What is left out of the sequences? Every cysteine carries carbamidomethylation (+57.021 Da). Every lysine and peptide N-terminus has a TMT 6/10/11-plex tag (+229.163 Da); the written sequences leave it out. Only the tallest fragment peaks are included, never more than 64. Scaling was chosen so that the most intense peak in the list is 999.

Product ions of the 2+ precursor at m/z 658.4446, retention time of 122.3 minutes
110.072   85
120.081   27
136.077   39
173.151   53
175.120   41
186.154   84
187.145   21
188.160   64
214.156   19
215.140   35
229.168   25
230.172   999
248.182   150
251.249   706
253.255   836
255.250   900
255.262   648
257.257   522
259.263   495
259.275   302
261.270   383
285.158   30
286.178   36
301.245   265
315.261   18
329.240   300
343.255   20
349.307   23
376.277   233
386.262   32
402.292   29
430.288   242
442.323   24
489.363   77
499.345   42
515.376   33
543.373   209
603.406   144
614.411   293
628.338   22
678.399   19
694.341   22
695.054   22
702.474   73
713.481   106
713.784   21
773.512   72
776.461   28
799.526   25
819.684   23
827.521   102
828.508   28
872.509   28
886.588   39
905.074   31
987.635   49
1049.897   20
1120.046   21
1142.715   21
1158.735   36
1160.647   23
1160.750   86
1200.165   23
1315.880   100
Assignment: VTLAVNIK (confidence 99%)
Modifications: only the fixed ones; Error: +8.0 ppm; Matched intensity: 36%; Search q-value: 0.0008
Fragment assignments:
ion	m/z
tag ion	230.172
b1+	329.240
b4+	614.411
a1+	301.245
b2+	430.288
y1+	376.277
b3+	543.373
y3+	603.406
b5+	713.481
b6+	827.521
parent+	1315.880
y2+	489.363
y4+	702.474
y5+	773.512
y7+	987.635
y6+	886.588
int(TLA)	286.178
a3+	515.376
int(AVN)	285.158
a2+	402.292
a6+	799.526

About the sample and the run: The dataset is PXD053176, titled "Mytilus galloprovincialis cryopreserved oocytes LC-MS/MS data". The specimen is from Mytilus galloprovincialis. Experimental condition: material: oocytes; multiplexed conditions: seawater control, DMSO 1.5 M, ethylene glycol 1.5 M, each cryoprotectant with flash freezing or monitored slow freezing; fraction: 8. Peptides were generated by digestion with trypsin. Instrument | LTQ Orbitrap Elite.